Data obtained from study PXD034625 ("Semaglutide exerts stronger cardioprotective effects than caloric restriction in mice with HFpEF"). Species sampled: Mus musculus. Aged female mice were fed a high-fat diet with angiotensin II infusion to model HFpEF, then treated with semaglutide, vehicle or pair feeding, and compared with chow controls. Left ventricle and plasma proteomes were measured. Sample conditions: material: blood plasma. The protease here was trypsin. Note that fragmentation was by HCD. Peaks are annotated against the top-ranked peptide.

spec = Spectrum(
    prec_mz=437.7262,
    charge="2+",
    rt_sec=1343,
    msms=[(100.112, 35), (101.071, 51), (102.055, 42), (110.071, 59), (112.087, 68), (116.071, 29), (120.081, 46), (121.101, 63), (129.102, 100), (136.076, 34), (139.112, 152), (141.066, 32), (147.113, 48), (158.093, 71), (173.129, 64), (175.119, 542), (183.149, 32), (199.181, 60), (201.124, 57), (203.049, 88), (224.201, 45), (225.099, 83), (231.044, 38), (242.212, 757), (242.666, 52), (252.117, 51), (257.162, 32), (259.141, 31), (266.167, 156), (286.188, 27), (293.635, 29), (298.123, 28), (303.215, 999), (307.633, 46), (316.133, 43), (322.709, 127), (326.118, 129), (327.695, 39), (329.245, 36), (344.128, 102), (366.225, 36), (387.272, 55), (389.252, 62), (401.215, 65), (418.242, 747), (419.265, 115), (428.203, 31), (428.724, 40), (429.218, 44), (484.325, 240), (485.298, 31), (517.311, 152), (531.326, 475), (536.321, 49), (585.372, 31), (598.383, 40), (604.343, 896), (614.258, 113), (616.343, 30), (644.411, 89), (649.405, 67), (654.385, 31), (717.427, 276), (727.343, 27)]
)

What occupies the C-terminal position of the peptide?
That is arginine (R).

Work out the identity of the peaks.
  175.119 y1 +R
  303.215 y2 +K
  418.242 y3 +D
  531.326 y4 +I
  266.167 y4^2
  644.411 y5 +L
  322.709 y5^2
  366.225 y6^2 +S
  231.044 b2 +C[Pyro-carbamidomethyl]S
  344.128 b3 +L
  158.093 y1-NH3
  286.188 y2-NH3
  401.215 y3-NH3
  257.162 y4-H2O^2
  326.118 b3-H2O
  203.049 a2
  316.133 a3
  428.724 p-H2O^2
  429.218 p-NH3^2
  173.129 SL-CO internal
  201.124 SL internal
  112.087 imm. R-NH3

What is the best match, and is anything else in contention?
C[Pyro-carbamidomethyl]SLIDKR [0.90]

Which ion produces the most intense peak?
Peak m/z 303.215 -> y2: the last 2 residues (KR), charge 1+.

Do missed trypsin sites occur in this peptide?
Missed sites: 1, after K6.

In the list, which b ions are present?
b2 and b3.